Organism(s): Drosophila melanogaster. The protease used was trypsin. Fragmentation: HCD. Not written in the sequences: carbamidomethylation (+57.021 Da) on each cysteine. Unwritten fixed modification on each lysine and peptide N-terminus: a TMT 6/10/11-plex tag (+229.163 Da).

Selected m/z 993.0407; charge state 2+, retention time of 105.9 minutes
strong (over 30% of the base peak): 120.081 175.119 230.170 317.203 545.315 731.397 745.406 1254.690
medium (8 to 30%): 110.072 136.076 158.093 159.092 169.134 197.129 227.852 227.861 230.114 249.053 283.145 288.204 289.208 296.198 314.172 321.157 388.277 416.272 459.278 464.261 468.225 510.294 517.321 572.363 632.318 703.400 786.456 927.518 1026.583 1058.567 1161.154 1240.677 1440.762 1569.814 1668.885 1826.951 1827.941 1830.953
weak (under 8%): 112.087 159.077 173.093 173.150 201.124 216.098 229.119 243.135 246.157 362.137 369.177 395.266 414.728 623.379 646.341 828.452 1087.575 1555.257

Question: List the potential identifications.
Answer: SVEWPVVVDLFFYR
Certainty: 99%

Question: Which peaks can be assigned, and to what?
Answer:
175.119 → y1
632.318 → y4
745.406 → y5
1058.567 → y8
1254.690 → y10
1440.762 → y11
1569.814 → y12
1668.885 → y13
317.203 → b1
416.272 → b2
545.315 → b3
731.397 → b4
828.452 → b5
927.518 → b6
1026.583 → b7
1240.677 → b9
158.093 → y1-NH3
321.157 → y2-NH3
468.225 → y3-NH3
289.208 → a1
388.277 → a2
517.321 → a3
703.400 → a4
169.134 → internal-PV-CO
197.129 → internal-PV
201.124 → internal-VE-CO
229.119 → internal-VE
296.198 → internal-PVV
314.172 → internal-VVD
395.266 → internal-PVVV
510.294 → internal-PVVVD
623.379 → internal-PVVVDL
112.087 → immonium R-NH3
120.081 → immonium F
136.076 → immonium Y
159.092 → immonium W
230.170 → tag ion

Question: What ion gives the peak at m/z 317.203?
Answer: At m/z 317.203 the ion is b1, which denotes the first residue (S), charge 1+.

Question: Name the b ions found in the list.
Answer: b1, b2, b3, b4, b5, b6, b7 and b9.

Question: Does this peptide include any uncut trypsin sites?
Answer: Count: 0.

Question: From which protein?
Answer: Small ribosomal subunit protein uS2 (sta, P38979), residues 192 to 205 (other genes whose proteins hold it: 1).